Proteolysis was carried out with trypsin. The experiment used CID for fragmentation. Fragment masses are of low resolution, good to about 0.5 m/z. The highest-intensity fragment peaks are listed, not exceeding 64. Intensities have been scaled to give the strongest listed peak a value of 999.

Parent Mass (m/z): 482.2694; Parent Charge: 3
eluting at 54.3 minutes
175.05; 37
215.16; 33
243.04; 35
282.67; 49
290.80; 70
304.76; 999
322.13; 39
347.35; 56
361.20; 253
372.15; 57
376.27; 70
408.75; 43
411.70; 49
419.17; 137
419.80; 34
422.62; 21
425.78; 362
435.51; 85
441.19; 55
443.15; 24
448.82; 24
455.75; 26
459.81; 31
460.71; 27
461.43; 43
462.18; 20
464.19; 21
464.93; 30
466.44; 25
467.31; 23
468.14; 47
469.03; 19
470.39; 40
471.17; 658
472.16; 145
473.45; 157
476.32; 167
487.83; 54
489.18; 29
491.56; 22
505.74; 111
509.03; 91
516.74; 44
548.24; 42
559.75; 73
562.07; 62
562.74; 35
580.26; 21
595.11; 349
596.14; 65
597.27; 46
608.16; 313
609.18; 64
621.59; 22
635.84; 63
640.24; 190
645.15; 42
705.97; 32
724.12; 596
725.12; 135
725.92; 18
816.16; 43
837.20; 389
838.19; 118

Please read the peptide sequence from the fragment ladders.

For the precursor at m/z 482.2694 in charge state 3+, the neutral mass is 1443.786 Da.

y series, read from the C-terminus, beginning at water plus a proton (19.018):
y1 175.05: +156.03 = R
y2 322.13: +147.08 = F
y4 595.11: +272.98 = a gap (could be C(+57.02) + L/I, or S + W, in either order)
y5 724.12: +129.01 = E
y6 837.20: +113.08 = L/I
Step from the last y ion to MH+: 607.59 = a gap, not read here

Here is the b series, read from the N-terminus and starting from a proton (1.007):
b2 372.15: +371.14 = tentatively A + A, after taking off the terminal +229.16
b3 471.17: +99.02 = V
b4 608.16: +136.99 = H

What the steps support is {371.14}VHLE{272.98}FR; they leave the rest open. Leu and Ile weigh the same, so both are written L.

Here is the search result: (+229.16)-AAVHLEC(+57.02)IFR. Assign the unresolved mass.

Gap 371.14 -> (+229.16)-AA (371.237)
Gap 272.98 -> C(+57.02)I (273.115)
Its calculated mass is 1443.786 Da, and the precursor gives 1443.786.

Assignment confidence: 99%
Annotated peaks: 304.76 is b4^2; 471.17 is b3; 724.12 is y5; 837.20 is y6; 425.78 is b6^2; 595.11 is y4; 608.16 is b4; 361.20 is b5^2; 476.32 is precursor-H2O^3; 472.16 is b3 M+1; 419.17 is y6^2; 725.12 is y5 M+1; 838.19 is y6 M+1; 505.74 is b7^2; 596.14 is y4 M+1; 609.18 is b4 M+1; 372.15 is b2; 322.13 is y2; 175.05 is y1; 443.15 is a3